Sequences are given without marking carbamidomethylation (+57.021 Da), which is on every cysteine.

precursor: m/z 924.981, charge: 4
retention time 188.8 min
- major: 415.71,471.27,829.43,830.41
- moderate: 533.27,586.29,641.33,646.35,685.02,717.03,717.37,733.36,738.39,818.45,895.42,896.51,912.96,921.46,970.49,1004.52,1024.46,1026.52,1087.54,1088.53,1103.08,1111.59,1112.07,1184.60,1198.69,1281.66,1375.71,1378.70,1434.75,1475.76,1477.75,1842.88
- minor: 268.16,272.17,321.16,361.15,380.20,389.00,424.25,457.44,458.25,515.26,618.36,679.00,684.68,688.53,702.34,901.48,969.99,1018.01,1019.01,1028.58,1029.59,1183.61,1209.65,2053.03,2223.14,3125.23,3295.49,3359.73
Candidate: AVPIPPHPIYIPPSMMEHTLPPPPSGLPFN[Deamidated]AQPR
Posterior probability: 0.90
Elemental formula: C173H262N42O44S2 | Measured neutral mass: 3695.895 Da | Order not fixed by the main ion series: A1-P3, I4-I11, P12-H18, T19-L20, S25-L27, A31-Q32, P33-R34
Fragment matches: y2 +PR at 272.17; y4 +AQ at 471.27; y5 +N[Deamidated] at 586.29; y6 +F at 733.36; y7 +P at 830.41; y7^2 at 415.71; y10 +SGL at 1087.54; y11 +P at 1184.60; y12 +P at 1281.66; y12^2 at 641.33; y13 +P at 1378.70; y14 +P at 1475.76; y14^2 at 738.39; b3 +AVP at 268.16; b11 at 1198.69; b18^2 at 1004.52; b20^2 +TL at 1111.59; y18-NH3^2 at 969.99; internal PPPPSG at 533.27

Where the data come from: Derived from Homo sapiens. Experimental condition: strain: K562; treatment: none (nuclear proteome); extract: nuclear extract, FASP digest; method: label-free, SAX fractionation; fraction: SAX pH 4. Peptides were produced with trypsin as the protease. Fragmentation method: HCD.